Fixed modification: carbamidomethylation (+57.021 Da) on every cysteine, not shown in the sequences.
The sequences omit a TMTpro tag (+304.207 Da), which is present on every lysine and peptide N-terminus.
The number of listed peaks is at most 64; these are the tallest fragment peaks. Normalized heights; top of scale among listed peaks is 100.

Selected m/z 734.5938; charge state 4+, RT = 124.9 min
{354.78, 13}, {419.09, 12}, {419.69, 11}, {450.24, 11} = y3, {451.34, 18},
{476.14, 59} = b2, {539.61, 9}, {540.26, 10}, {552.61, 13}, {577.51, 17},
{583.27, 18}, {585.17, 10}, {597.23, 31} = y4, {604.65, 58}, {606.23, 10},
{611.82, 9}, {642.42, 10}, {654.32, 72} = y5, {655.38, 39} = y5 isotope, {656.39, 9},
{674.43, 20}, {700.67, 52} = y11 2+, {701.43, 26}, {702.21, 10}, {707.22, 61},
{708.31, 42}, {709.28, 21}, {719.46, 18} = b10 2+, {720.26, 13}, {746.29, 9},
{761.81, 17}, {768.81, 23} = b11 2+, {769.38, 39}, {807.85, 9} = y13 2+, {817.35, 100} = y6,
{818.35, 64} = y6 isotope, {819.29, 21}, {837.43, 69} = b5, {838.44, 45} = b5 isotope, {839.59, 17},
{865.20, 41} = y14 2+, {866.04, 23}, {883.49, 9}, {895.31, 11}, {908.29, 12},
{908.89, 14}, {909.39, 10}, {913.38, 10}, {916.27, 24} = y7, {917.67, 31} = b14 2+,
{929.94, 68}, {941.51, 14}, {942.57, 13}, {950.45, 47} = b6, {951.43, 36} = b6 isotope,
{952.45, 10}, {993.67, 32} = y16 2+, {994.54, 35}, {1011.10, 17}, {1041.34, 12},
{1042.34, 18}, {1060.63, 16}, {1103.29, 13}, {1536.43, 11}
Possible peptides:
1. GNTMEIQEDDVPSLWVYGFCDR (99%)
Modifications: only the fixed ones | Chemical formula: C122[13C]7H192N30[15N]2O42S2 | Monoisotopic mass: 2934.3489 Da | Backbone bonds with an ion: 13 of 21 | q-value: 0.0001 | Organism: Mus musculus | Neutral mass: 2934.346 Da | Order taken from the database: G1-N2, T3-E5, Q7-E8, P12-L14, C20-R22

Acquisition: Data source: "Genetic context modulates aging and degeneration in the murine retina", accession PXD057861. The origin of the sample is Mus musculus. Recorded for this sample: material: retina; mixed conditions: nine mouse strains at 4, 12 and 18 months, both sexes, plus pooled carrier channel. Enzymatic digestion was performed using trypsin. The instrument was Orbitrap Eclipse, and the fragmentation method was CID. MS2 resolution: low (0.5 m/z tolerance).